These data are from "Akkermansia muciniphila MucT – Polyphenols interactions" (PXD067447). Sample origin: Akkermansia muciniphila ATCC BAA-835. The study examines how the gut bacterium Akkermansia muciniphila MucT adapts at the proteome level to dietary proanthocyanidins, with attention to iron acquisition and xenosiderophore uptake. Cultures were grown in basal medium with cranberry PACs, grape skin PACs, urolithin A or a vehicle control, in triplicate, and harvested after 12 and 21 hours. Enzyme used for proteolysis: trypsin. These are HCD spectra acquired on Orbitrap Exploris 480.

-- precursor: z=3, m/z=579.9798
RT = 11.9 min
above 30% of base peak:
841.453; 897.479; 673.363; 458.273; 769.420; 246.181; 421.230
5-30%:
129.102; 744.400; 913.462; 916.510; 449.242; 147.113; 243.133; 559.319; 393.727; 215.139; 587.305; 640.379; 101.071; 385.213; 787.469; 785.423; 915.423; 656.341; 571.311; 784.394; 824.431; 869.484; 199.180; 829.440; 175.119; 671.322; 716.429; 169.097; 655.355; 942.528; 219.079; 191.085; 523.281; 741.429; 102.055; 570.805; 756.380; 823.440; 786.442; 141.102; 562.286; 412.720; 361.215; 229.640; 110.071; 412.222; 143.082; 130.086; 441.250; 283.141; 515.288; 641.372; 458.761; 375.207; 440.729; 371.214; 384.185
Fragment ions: [(175.119, "y1 +R"), (458.273, "y4 +PVS"), (229.640, "y4^2"), (559.319, "y5 +T"), (673.363, "y6 +N"), (744.400, "y7 +A"), (841.453, "y8 +P"), (421.230, "y8^2"), (756.380, "y13^2"), (640.379, "b5"), (769.420, "b6 +E"), (385.213, "b6^2"), (897.479, "b7 +Q"), (449.242, "b7^2"), (441.250, "y4-NH3"), (655.355, "y6-H2O"), (656.341, "y6-NH3"), (823.440, "y8-H2O"), (824.431, "y8-NH3"), (412.222, "y8-H2O^2"), (412.720, "y8-NH3^2"), (440.729, "b7-NH3^2"), (199.180, "a2"), (741.429, "a6"), (869.484, "a7"), (141.102, "internal-PA-CO"), (169.097, "internal-PA"), (283.141, "internal-PAN"), (384.185, "internal-PANT"), (101.071, "imm Q"), (102.055, "imm E")]
Proposed peptide: ILREQEQPANTPVSR (prob. 99%)
Elemental formula: C73H124N24O25; Theoretical neutral mass: 1736.9169 Da; Backbone bonds with an ion: 9 of 14; Source protein: Uncharacterized protein (Amuc_1945, B2UNP2); Position in protein: 480-494; Organism: Akkermansia muciniphila; Measured neutral mass: 1736.918 Da; Stretches of unproven order: R3-Q5, P12-S14
Looks chimeric with: LEEAGAKVDVK (2+, m/z 579.82): y1 147.113, b2 243.133, y2 246.181, y7 716.429, y8 787.469, b9 913.462, y9 916.510